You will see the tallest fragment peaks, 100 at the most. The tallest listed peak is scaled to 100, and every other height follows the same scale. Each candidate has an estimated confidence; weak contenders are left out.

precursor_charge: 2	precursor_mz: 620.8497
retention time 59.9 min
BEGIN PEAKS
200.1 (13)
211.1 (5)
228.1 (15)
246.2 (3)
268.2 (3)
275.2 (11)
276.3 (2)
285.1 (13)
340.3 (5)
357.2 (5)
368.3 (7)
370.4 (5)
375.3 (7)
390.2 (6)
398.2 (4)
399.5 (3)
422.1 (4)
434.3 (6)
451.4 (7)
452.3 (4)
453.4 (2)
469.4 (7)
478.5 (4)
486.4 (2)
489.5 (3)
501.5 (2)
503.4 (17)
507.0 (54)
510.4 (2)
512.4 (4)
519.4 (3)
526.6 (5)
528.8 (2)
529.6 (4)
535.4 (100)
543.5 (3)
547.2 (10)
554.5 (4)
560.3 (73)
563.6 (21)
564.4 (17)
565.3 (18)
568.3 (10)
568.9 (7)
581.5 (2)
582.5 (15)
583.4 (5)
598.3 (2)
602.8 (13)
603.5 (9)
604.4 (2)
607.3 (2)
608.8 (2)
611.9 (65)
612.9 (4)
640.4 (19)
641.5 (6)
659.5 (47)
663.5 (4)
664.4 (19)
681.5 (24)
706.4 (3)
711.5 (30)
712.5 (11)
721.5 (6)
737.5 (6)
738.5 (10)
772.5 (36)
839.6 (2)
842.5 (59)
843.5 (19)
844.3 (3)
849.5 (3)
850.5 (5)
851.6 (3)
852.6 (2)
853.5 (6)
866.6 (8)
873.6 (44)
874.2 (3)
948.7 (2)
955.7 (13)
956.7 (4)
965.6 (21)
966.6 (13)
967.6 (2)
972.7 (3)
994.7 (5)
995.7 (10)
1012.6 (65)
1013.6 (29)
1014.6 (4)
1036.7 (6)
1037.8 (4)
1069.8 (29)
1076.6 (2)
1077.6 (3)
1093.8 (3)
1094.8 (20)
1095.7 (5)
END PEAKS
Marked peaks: y2 (246.2) | a4 (340.3) | b4 (368.3) | y3 (375.3) | b5-H2O (451.4) | b5 (469.4) | y4-NH3 (486.4) | y4 (503.4) | y10 2+ (535.4) | y5 (560.3) | b6 (582.5) | b6 isotope (583.4) | prec-H2O 2+ (611.9) | y6 (659.5) | b7-H2O (663.5) | b7 (681.5) | b8 (738.5) | y7 (772.5) | b9-NH3 (849.5) | b9 (866.6) | y8 (873.6) | y9-NH3 (955.7) | y9-NH3 isotope (956.7) | y9 (972.7) | b10 (995.7) | y10 (1069.8) | b11-H2O (1076.6) | b11-NH3 (1077.6) | b11 (1094.8) | b11 isotope (1095.7)
Suggested sequence: (cam)-GGPVTLVGQEVK - 75%
Measured neutral mass: 1239.685 Da

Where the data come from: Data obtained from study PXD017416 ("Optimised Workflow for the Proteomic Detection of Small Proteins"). Organism: Bacillus subtilis subsp. subtilis str. 168. Peptides were produced with trypsin as the protease. The spectra were recorded with CID fragmentation. Fragment masses are of low resolution, good to about 0.5 m/z.